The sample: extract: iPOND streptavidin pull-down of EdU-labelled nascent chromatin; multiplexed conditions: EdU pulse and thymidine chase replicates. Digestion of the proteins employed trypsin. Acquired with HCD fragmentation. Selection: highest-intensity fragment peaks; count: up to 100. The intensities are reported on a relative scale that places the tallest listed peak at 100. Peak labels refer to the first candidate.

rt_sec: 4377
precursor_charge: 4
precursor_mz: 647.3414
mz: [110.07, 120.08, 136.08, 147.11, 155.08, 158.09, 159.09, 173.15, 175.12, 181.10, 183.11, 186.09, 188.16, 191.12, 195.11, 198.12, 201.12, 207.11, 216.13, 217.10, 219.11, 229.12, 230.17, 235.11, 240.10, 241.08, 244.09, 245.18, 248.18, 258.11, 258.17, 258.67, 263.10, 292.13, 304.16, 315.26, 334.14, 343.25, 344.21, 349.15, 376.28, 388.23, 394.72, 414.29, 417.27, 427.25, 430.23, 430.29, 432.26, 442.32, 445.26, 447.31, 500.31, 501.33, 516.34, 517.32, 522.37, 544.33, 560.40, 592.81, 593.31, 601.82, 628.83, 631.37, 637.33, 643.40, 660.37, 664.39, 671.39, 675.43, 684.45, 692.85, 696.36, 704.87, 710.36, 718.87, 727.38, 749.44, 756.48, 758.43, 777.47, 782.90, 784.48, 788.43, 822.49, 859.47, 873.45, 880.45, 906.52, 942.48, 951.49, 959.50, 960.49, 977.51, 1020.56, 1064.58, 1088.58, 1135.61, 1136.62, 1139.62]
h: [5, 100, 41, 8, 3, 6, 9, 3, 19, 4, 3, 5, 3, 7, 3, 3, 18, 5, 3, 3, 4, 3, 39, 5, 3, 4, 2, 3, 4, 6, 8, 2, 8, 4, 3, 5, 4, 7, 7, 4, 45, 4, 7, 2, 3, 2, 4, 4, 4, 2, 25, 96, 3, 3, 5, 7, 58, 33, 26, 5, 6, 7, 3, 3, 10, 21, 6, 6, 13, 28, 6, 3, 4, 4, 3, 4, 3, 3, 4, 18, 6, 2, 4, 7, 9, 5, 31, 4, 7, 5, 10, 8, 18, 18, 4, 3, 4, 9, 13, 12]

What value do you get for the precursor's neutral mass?
(m/z − 1.00728) × 4 = 2585.336 Da.

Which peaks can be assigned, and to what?
* 376.28 = y1 +K[+229.1629]
* 447.31 = y2 +A
* 560.40 = y3 +I
* 675.43 = y4 +D
* 822.49 = y5 +F
* 1088.58 = b8
* 601.82 = b9 2+ +N
* 637.33 = b10 2+ +A
* 718.87 = b11 2+ +Y
* 782.90 = b12 2+ +Q
* 430.29 = y2-NH3
* 592.81 = b9-H2O 2+
* 593.31 = b9-NH3 2+
* 628.83 = b10-NH3 2+
* 710.36 = b11-NH3 2+
* 334.14 = int AFD
* 349.15 = int NAY
* 120.08 = F immonium
* 136.08 = Y immonium
* 230.17 = intact tag

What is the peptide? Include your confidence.
NTVVDDSK[+229.1629]NAYQEAFDIAK[+229.1629]
Est. probability: 99%

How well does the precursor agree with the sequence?
The calculated m/z equals 647.3417; accordingly, the error equals -0.5 ppm.

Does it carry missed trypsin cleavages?
Yes, 1: after K8.

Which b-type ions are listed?
b8, b9, b10, b11 and b12.

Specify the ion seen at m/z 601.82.
m/z 601.82 is labelled b9 2+, which refers to the first 9 residues (NTVVDDSKN), charge 2+.